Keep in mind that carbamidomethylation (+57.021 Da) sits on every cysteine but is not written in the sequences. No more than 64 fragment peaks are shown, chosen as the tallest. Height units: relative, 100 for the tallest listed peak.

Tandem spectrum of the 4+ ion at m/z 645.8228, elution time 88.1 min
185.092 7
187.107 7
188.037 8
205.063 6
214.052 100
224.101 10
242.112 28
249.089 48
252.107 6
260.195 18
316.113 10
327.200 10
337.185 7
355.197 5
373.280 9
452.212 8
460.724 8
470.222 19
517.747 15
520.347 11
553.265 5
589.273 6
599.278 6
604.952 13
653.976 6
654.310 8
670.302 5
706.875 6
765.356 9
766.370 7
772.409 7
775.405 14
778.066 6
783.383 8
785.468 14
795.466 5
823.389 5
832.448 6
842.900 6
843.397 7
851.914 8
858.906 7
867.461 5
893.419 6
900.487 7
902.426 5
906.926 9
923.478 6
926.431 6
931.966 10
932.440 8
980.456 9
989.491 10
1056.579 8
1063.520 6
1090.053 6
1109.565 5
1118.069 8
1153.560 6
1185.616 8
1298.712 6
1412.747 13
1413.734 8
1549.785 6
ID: TM(ox)PGSLDEALHNLEK(fo)DHQFLLK
How sure: 0.90
Modifications: oxidation on M2 and formylation on K15
Bond coverage: 14 of 21
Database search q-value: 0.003
Assignments: b2-CH4SO at 185.092; internal PGS-H2O at 224.101; internal PGS at 242.112; b2 at 249.089; y2 at 260.195; internal DEA at 316.113; internal PGSL at 355.197; y3 at 373.280; internal PGSLD at 470.222; y4 at 520.347; b16^3 at 599.278; b7-CH4SO at 654.310; y11^2 at 706.875; y12^2 at 775.405; y20^3 at 778.066; y6 at 785.468; y14^2 at 867.461; y7 at 900.487; y15-NH3^2 at 923.478; y16^2 at 989.491; y8 at 1056.579; y19-NH3^2 at 1109.565; y19^2 at 1118.069; y9 at 1185.616; y10 at 1298.712; y11 at 1412.747

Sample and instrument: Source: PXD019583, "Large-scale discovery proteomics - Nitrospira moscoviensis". The material is from Nitrospira moscoviensis. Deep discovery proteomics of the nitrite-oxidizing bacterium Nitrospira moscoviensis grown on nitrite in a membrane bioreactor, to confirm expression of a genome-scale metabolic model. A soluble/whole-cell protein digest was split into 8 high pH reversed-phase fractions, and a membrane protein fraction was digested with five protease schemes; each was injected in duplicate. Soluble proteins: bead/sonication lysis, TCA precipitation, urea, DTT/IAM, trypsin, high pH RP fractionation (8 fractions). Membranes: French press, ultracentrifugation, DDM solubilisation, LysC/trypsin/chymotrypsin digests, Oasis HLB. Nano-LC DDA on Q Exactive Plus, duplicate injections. Experimental condition: run type: fraction series; strain: M-1; genome: NZ_CP011801.1; material: cells; medium: NOB mineral salts medium with nitrite; setting: membrane bioreactor, steady state; extract: soluble protein fraction, high pH reversed-phase fractionated; fraction: high pH fraction 6. The peptides come from proteins digested with trypsin.